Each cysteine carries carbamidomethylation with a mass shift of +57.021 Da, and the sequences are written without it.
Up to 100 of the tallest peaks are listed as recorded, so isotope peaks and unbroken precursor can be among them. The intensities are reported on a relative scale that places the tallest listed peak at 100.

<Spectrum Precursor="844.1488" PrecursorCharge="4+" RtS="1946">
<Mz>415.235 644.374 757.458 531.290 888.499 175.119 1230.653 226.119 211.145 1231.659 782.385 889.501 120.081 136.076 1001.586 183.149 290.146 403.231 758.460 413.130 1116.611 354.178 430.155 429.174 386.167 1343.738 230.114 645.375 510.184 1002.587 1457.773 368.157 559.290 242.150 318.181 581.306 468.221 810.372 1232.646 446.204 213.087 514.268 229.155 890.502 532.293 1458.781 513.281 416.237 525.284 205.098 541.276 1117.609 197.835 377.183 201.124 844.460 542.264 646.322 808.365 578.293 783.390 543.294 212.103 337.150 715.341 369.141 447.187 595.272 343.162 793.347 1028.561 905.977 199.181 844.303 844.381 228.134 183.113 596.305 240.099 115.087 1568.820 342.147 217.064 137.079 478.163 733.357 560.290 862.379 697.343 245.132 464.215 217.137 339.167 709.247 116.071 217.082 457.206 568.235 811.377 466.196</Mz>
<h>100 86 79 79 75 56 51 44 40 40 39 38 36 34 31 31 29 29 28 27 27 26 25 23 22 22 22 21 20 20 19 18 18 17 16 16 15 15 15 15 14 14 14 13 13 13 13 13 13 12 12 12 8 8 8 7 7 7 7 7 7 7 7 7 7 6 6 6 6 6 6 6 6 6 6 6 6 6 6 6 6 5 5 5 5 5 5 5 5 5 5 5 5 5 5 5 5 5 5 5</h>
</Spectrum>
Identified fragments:
- y1 +R, 175.119
- y2 +D, 290.146
- y3 +L, 403.231
- y4 +Q, 531.290
- y5 +L, 644.374
- y6 +L, 757.458
- y7 +M, 888.499
- y8 +L, 1001.586
- y9 +D, 1116.611
- y10 +N, 1230.653
- y11 +L, 1343.738
- y12 +N, 1457.773
- y15++ +PQQ, 905.977
- b2 +QT, 230.114
- b3 +F, 377.183
- b4 +S, 464.215
- y4-H2O, 513.281
- y4-NH3, 514.268
- y13-NH3, 1568.820
- b2-H2O, 212.103
- b2-NH3, 213.087
- b4-H2O, 446.204
- b4-NH3, 447.187
- b5-H2O, 559.290
- b6-H2O, 646.322
- b7-H2O, 733.357
- SI-H2O internal, 183.113
- SI internal, 201.124
- SE internal, 217.082
- LM-CO internal, 217.137
- PQ internal, 226.119
- NL internal, 228.134
- LQ internal, 242.150
- LM internal, 245.132
- LND internal, 343.162
- PQQ internal, 354.178
- NLND internal, 457.206
- PQQN internal, 468.221
- M[+15.9949]SEN internal, 478.163
- PQQNL internal, 581.306
- imm. F, 120.081
- imm. Y, 136.076
- imm. Y isotope, 137.079
- y4 isotope, 532.293
- b5-H2O isotope, 560.290
- y5 isotope, 645.375
- y6 isotope, 758.460
- y7 isotope, 889.501
- y7 2nd isotope, 890.502
- y8 isotope, 1002.587
- y9 isotope, 1117.609
- y10 isotope, 1231.659
- y12 isotope, 1458.781
Best match: QTFSISSM[+15.9949]SENGYDPQQNLNDLMLLQLDR
Assignment confidence: 0.99
Could also be: none in contention
Modifications: oxidation on M8 | Molecular formula: C142H225N39O52S2 | Calculated mass: 3372.5602 Da | Precursor mass error: +1.7 ppm | Share of listed intensity explained: 65% | Bonds covered: 16 of 28 | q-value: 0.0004 | From protein: Azurocidin (AZU1, P20160) | Residues: 95-123 | Species: Homo sapiens | Order taken from the database: Q1-T2, I5-D14, P15-Q17

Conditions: The material is from Homo sapiens. Sample conditions: material: sputum. The digesting enzyme was trypsin. Recorded on Q Exactive HF.